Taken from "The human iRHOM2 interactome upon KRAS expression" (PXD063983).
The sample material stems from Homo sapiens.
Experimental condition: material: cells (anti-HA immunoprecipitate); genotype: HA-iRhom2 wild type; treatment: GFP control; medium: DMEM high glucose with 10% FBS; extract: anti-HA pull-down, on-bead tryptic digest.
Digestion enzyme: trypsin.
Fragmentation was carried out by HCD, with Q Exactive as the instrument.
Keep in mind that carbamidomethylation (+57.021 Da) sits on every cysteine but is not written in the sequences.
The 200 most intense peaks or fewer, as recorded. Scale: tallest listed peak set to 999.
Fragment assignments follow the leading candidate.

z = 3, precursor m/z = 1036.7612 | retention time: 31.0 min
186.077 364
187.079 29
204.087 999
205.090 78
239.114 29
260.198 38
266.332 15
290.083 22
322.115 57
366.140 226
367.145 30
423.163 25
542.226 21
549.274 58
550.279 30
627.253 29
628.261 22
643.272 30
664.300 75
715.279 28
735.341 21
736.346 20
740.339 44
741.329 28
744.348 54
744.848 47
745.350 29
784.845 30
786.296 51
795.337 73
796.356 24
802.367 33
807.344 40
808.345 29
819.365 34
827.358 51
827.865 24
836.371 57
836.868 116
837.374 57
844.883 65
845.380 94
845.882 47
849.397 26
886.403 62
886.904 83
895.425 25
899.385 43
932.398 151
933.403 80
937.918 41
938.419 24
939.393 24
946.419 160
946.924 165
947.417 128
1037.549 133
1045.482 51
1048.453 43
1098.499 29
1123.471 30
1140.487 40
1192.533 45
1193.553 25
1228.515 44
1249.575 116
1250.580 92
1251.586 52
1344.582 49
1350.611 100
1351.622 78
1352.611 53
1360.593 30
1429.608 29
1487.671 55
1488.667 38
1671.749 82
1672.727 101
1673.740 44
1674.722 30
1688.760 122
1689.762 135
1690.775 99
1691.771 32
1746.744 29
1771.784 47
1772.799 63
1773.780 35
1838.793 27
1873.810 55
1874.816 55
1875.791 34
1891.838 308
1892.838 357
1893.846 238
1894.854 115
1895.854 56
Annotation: 186.077 is HexNAc-H2O; 187.079 is HexNAc-H2O 13C; 204.087 is HexNAc; 205.090 is HexNAc 13C; 239.114 is int. HT; 260.198 is y2; 290.083 is int. CE; 322.115 is b3-NH3; 366.140 is HexHexNAc; 367.145 is HexHexNAc 13C; 423.163 is b4-NH3; 549.274 is y4; 550.279 is y4 13C; 627.253 is b6-NH3; 628.261 is b6-NH3 13C; 664.300 is y5; 715.279 is b12++; 735.341 is y12-H2O++; 740.339 is b7-NH3; 744.348 is y12++; 744.848 is y12++ 13C; 745.350 is y12++ 13C2; 795.337 is y6; 844.883 is Y0++; 845.380 is Y0++ 13C; 845.882 is Y0++ 13C2; 932.398 is y7; 933.403 is y7 13C; 946.419 is Y1++; 946.924 is Y1++ 13C; 947.417 is Y1++ 13C2; 1045.482 is y8; 1123.471 is b10-NH3; 1140.487 is b10; 1192.533 is y9; 1249.575 is y10; 1250.580 is y10 13C; 1251.586 is y10 13C2; 1350.611 is y11; 1351.622 is y11 13C; 1487.671 is y12; 1488.667 is y12 13C; 1688.760 is Y0; 1689.762 is Y0 13C; 1690.775 is Y0 13C2; 1691.771 is Y0 13C3; 1891.838 is Y1; 1892.838 is Y1 13C; 1893.846 is Y1 13C2; 1894.854 is Y1 13C3
Sequence: SN(HexNAc3Hex5)HTGFLHMDCEIK 90%
PTMs: an N-glycan of composition HexNAc3Hex5 on N2 | Chemical formula: C125H198N24O63S2 | Calculated monoisotopic mass: 3107.2469 Da | Bond coverage: 10 of 13 | Protein match: Inactive rhomboid protein 2 (RHBDF2, Q6PJF5) | Taxon: Homo sapiens